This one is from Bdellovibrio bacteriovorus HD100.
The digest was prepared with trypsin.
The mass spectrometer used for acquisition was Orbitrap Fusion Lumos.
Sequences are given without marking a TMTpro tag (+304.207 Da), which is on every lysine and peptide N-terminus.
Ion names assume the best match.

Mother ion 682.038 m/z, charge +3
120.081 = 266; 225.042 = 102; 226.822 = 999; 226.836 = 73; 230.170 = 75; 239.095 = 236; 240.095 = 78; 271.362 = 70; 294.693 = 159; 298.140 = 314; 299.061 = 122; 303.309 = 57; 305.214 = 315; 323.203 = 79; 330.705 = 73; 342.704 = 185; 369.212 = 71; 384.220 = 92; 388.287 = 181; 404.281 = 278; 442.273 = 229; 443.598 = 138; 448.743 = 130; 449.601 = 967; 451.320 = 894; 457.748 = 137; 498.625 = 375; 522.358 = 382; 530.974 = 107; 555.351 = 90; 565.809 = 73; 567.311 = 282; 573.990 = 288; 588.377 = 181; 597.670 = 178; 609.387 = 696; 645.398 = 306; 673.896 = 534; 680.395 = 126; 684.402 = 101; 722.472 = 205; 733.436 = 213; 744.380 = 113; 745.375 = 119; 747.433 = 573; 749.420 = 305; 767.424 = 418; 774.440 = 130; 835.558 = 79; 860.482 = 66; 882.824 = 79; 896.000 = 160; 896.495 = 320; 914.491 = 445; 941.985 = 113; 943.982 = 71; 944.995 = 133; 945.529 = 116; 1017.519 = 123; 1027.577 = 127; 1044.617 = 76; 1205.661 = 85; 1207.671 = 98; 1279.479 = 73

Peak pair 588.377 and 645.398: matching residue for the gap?
That is a gap of 57.021, so it matches glycine (G) (residue mass 57.021).

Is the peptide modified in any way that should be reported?
No, there is none to report.

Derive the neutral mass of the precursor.
Using (m/z − 1.00728) × 3, the mass is 2043.092 Da.

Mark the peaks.
y1 451.320, b5 914.491, b4 767.424, cleaved tag 305.214, y3 645.398, b4-H2O 749.420, b2 567.311, imm. F 120.081, y2 588.377, y2++ 294.693, y4 774.440, b6 1027.577, b3 680.395, y6 1017.519, y3++ 323.203, y7++ 565.809

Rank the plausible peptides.
FDLSFINEEGHK - 99%
Probably co-isolated: HLETEKFPEAVLLSAK [z=4] - y2 522.358, y3 609.387, b3 684.402, y4 722.472, y5 835.558